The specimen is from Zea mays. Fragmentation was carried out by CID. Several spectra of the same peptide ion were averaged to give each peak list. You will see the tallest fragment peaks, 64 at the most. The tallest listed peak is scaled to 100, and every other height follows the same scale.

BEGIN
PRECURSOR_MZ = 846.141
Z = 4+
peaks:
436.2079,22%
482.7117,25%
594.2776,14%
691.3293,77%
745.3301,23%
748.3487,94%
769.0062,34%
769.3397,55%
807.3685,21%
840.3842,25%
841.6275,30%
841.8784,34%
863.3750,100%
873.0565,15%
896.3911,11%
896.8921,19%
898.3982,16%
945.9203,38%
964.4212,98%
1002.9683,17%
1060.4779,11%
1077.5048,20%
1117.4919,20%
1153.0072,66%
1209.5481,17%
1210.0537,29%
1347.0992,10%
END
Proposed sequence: GPGPAHPAMPGYHFGDTTVIDDALTDGPSASSSR
Confidence: good
Modifications: none; Elemental formula: C145H217N41O51S; Intensity explained: 92%; Cleavages seen: 10 of 33; Order not shown by the fragments: G1-T18, I20-D22, S29-A30, S31-R34
Matched peaks: 436.21 -> y4, 482.71 -> y10++, 594.28 -> y6, 691.33 -> y7, 745.33 -> b22+++, 748.35 -> y8, 769.01 -> b23+++, 769.34 -> b23+++ 13C, 840.38 -> b25+++, 841.63 -> prec-H2O++++, 841.88 -> prec-NH3++++, 863.38 -> y9, 896.39 -> b18++, 896.89 -> b18++ 13C, 945.92 -> b19++, 964.42 -> y10, 1060.48 -> y11-NH3, 1077.50 -> y11, 1117.49 -> b22++, 1153.01 -> b23++, 1209.55 -> b24++, 1210.05 -> b24++ 13C